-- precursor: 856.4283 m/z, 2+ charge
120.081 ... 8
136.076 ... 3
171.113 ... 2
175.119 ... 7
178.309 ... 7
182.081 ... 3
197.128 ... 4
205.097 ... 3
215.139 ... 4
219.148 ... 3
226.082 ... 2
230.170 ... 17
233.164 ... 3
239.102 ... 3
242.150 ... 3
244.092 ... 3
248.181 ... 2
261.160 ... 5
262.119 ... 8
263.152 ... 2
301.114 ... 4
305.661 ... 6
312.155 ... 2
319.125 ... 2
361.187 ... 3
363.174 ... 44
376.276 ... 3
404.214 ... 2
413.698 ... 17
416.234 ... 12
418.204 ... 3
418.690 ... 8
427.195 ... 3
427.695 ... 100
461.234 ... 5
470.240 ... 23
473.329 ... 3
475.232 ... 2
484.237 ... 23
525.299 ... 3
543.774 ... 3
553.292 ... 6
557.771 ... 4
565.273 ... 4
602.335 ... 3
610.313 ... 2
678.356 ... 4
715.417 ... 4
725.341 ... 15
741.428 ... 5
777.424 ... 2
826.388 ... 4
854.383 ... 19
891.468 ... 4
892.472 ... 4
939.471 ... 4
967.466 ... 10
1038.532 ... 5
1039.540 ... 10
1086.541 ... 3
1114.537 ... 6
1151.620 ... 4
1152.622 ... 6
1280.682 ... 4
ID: (+229.16)-ADHGDEIFLVFGY
Match confidence: 0.99
Elemental formula: C78[13C]4H115N16[15N]O23 | Monoisotopic mass: 1710.8456 Da | Mass error: -2.1 ppm | Intensity explained: 54% | Cleavages seen: 9 of 12 | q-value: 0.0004 | Protein match: Pyrethroid hydrolase Ces2e (Ces2e, Q8BK48) | Protein positions: 455-467 | Species: Mus musculus | Neutral mass: 1710.842 Da | Termini: one end was not made by the enzyme
Annotation: 427.695 -> b6++, 484.237 -> b7++, 854.383 -> b6+, 230.170 -> tag ion, 725.341 -> b5+, 416.234 -> b2+, 967.466 -> b7+, 120.081 -> imm F, 418.690 -> b6-H2O++, 553.292 -> b3+, 1114.537 -> b8+, 261.160 -> internal IF, 557.771 -> b8++, 826.388 -> a6+, 939.471 -> a7+, 239.102 -> y2+, 205.097 -> internal FG, 1086.541 -> a8+, 182.081 -> y1+, 233.164 -> internal IF-CO, 136.076 -> imm Y, 525.299 -> a3+, 475.232 -> b7-H2O++, 610.313 -> b4+

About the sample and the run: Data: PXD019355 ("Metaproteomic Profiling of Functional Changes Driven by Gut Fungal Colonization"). Organism(s): Mus musculus. Conditions of this sample: material: jejunal tissue. Enzyme used for proteolysis: trypsin. Instrument = Orbitrap Fusion Lumos; fragmentation = HCD.